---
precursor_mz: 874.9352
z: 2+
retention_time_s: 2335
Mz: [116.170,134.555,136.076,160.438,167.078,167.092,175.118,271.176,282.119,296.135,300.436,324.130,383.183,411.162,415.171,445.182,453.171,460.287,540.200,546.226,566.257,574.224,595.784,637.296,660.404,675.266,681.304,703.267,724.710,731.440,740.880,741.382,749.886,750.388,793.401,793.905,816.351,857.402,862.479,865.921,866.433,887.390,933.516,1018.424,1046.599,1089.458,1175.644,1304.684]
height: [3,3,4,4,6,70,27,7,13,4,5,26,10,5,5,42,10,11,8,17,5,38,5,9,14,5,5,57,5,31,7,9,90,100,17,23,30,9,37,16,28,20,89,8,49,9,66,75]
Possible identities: no peptide assigned

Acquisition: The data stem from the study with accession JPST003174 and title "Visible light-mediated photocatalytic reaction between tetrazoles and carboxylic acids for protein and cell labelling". Recorded for this sample: material: aldolase protein. Digestion protease: trypsin. Spectra were acquired by HCD fragmentation.